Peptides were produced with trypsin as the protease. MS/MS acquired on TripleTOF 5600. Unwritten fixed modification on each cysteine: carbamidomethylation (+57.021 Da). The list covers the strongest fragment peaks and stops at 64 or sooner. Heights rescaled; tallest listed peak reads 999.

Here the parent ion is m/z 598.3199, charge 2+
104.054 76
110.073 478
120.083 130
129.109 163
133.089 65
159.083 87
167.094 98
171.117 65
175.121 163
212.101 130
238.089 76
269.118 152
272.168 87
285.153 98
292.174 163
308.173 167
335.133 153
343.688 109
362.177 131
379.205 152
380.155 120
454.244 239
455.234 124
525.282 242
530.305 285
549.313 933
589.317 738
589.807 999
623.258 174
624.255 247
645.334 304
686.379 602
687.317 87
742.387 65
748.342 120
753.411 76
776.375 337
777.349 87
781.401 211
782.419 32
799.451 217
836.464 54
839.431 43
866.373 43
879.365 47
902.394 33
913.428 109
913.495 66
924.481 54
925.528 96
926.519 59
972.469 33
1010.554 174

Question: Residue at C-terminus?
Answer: R, that is, arginine.

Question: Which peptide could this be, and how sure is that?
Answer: QGPNLHGLFGR
How sure: 99%

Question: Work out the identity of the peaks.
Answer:
175.121	y1+
379.205	y3+
549.313	y5+
686.379	y6+
343.688	y6++
799.451	y7+
913.495	y8+
1010.554	y9+
362.177	y3-NH3+
782.419	y7-NH3+
380.155	b4-NH3+
687.317	b7-NH3+
589.317	parent-H2O++
589.807	parent-NH3++
212.101	int. PN
308.173	int. LHG
110.073	H immonium
120.083	F immonium